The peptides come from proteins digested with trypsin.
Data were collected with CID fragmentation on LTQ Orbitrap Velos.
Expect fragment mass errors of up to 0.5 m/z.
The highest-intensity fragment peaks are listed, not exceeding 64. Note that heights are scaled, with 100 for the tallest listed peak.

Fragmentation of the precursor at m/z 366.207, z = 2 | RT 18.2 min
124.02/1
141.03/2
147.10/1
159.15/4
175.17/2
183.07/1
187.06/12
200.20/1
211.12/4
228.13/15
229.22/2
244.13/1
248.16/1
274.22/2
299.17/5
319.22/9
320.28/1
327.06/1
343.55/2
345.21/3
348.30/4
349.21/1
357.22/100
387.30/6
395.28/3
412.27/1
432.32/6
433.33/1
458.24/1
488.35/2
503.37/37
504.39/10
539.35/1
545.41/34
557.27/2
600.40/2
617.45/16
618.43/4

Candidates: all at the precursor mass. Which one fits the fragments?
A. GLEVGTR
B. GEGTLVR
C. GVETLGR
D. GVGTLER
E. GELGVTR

Option B, GEGTLVR.

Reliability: high
Matched peaks: 175.17 is y1; 274.22 is y2; 387.30 is y3; 488.35 is y4; 545.41 is y5; 187.06 is b2; 345.21 is b4; 159.15 is a2; 357.22 is precursor-H2O²⁺